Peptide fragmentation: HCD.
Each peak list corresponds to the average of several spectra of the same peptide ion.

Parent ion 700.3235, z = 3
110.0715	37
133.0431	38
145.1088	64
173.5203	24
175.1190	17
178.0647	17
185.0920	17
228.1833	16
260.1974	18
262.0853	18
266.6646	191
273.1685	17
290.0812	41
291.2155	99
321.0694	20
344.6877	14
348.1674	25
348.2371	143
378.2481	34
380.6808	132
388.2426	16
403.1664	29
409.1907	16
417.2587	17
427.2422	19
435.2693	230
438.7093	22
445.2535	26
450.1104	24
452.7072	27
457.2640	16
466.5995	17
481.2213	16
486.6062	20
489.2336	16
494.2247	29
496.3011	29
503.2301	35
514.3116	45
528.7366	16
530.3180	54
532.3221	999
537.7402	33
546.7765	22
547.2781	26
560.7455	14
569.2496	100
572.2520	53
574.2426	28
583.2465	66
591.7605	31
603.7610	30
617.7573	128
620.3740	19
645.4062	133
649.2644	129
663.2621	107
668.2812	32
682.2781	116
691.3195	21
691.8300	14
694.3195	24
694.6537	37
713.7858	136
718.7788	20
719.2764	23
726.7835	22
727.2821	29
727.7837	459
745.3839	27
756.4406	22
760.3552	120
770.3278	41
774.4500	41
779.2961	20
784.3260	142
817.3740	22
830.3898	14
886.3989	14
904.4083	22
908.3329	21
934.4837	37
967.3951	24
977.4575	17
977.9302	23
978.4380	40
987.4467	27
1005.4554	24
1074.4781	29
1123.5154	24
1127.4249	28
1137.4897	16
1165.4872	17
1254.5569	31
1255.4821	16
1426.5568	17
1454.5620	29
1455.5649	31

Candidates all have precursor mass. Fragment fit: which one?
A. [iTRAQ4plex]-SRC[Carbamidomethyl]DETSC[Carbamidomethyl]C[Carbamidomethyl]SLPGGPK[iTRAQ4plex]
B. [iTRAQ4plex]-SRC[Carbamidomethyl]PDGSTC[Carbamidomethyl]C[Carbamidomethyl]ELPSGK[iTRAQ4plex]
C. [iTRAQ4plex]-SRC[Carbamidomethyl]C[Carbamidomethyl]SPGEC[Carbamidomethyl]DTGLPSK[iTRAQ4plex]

B
Compare the matched b and y ions: 2 for A, 23 for B and 6 for C.

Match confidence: high
Labelled peaks: 133.04 -> immonium C(cam) | 145.11 -> cleaved tag | 185.09 -> int PS | 262.09 -> int TC[Carbamidomethyl] | 266.66 -> y4++ | 290.08 -> int C[Carbamidomethyl]E | 291.22 -> y1 | 321.07 -> int C[Carbamidomethyl]C[Carbamidomethyl] | 348.24 -> y2 | 380.68 -> b5++ | 388.24 -> b2 | 403.17 -> int C[Carbamidomethyl]EL | 409.19 -> b6++ | 417.26 -> y3-H2O | 435.27 -> y3 | 450.11 -> int C[Carbamidomethyl]C[Carbamidomethyl]E | 452.71 -> b7++ | 494.22 -> b8-H2O++ | 503.23 -> b8++ | 514.31 -> y4-H2O | 532.32 -> y4 | 574.24 -> b9-H2O++ | 583.25 -> b9++ | 645.41 -> y5 | 663.26 -> b10++ | 694.32 -> parent-H2O+++ | 694.65 -> parent-NH3+++ | 718.78 -> b11-H2O++ | 719.28 -> b11-NH3++ | 727.78 -> b11++ | 756.44 -> y6-H2O | 760.36 -> b5 | 774.45 -> y6 | 784.33 -> b12++ | 817.37 -> b6 | 886.40 -> b7-H2O | 904.41 -> b7 | 934.48 -> y7 | 977.46 -> a8 | 987.45 -> b8-H2O | 1005.46 -> b8 | 1137.49 -> a9 | 1165.49 -> b9 | 1426.56 -> a11 | 1454.56 -> b11 | 1455.56 -> b11 iso1